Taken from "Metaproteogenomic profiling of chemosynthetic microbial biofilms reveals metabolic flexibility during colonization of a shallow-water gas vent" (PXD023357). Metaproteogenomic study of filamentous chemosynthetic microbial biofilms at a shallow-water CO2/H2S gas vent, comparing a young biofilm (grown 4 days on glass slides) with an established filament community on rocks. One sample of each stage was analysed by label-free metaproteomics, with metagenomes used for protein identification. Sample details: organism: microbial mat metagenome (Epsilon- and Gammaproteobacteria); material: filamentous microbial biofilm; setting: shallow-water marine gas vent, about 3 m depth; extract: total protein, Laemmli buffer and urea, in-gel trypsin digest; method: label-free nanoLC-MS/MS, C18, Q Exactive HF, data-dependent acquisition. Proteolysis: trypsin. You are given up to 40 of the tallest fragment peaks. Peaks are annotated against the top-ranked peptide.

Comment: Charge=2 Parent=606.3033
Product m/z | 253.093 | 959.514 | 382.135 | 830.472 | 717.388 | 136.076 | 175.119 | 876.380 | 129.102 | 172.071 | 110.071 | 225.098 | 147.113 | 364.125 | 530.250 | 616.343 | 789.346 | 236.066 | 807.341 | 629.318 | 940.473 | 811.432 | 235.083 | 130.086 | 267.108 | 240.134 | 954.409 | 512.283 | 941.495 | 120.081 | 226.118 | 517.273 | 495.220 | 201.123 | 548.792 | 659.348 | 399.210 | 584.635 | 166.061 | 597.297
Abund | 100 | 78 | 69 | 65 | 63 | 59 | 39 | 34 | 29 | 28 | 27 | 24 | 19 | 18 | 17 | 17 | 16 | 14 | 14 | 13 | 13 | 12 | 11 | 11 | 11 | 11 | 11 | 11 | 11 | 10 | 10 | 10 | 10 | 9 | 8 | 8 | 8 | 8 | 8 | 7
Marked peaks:
110.071,immonium H
175.119,y1+
201.123,internal TV
225.098,a2+
235.083,b2-H2O+
253.093,b2+
267.108,internal HE
364.125,b3-H2O+
382.135,b3+
495.220,b4+
517.273,y4+
548.792,y9++
597.297,precursor-H2O++
616.343,y5+
717.388,y6+
830.472,y7+
959.514,y8+
Match: DHEITVVNER, 99%
Mods: none; Monoisotopic mass: 1210.5942 Da; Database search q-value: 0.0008; Order not fixed by the main ion series: V7-E9